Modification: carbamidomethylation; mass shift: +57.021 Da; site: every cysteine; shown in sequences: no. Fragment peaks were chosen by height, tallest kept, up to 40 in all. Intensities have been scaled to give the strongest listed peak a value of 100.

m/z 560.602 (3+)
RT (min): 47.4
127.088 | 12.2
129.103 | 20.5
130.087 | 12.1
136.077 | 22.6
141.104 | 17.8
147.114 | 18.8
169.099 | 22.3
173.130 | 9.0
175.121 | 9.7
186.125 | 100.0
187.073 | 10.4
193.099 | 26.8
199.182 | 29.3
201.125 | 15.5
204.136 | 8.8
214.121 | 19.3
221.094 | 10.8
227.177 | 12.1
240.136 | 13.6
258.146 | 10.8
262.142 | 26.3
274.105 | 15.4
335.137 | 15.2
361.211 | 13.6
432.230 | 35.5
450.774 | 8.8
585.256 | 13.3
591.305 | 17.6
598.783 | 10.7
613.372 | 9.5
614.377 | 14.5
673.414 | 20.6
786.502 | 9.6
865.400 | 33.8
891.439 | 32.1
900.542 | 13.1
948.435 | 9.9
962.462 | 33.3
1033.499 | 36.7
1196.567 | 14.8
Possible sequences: no confident match
Precursor neutral mass: 1678.784 Da

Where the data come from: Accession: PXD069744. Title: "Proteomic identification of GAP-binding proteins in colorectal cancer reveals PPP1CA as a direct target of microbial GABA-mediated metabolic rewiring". Sample species: Homo sapiens. Sample conditions: strain: RKO; material: cell lysate; health: colorectal cancer; treatment: glyceraldehyde 3-phosphate. Proteolysis: trypsin. Fragmentation was carried out by HCD, with Orbitrap Fusion Lumos as the instrument.